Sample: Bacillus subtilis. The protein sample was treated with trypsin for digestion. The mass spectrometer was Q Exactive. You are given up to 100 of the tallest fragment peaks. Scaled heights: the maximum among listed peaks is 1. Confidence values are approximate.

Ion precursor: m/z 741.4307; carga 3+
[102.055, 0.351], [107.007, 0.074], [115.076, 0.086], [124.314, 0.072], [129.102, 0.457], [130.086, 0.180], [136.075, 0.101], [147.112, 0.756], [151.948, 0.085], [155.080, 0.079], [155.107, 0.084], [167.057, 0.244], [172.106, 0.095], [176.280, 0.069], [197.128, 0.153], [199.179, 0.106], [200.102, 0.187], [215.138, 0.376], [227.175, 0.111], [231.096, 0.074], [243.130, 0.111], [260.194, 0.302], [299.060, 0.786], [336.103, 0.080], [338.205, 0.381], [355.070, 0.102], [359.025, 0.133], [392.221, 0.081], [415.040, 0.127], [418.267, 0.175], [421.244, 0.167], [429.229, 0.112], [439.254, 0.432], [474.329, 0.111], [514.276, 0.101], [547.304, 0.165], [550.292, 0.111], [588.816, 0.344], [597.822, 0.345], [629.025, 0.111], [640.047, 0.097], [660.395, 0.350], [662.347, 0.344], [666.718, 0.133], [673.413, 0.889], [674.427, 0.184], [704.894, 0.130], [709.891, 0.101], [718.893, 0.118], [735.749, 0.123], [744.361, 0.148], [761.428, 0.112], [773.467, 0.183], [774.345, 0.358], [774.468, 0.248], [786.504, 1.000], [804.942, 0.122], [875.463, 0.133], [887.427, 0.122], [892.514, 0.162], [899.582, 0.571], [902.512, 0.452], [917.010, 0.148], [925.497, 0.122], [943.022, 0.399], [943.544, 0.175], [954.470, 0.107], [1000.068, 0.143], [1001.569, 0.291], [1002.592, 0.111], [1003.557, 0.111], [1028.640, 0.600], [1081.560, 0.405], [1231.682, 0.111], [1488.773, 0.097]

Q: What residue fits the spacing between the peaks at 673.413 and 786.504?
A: Gap 113.091: leucine or isoleucine (L/I), residue mass 113.084.

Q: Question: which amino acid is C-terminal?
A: Lysine (K)

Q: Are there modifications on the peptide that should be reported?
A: Yes. What should be reported: cyclisation to pyroglutamate on the N-terminus.

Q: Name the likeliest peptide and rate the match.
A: [Gln->pyro-Glu]-QILTENRDKLELIAQTLLK
ID confidence: 99%

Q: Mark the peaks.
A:
786.504 → y7
673.413 → y6
147.112 → y1
1028.640 → y9
899.582 → y8
129.102 → y1-H2O
439.254 → b4
1081.560 → b9
338.205 → b3
215.138 → int LT
102.055 → immonium E
597.822 → b10 2+
588.816 → b10-H2O 2+
662.347 → b11 2+
260.194 → y2
200.102 → int AQ
130.086 → y1-NH3
421.244 → b4-H2O
892.514 → y15 2+
197.128 → a2
666.718 → y17 3+
735.749 → precursor-NH3 3+
925.497 → b16 2+
718.893 → b12 2+
474.329 → y4
227.175 → int IL
629.025 → y16 3+
550.292 → b5-H2O
199.179 → int IL-CO
709.891 → b12-H2O 2+
172.106 → int AQ-CO
231.096 → int TE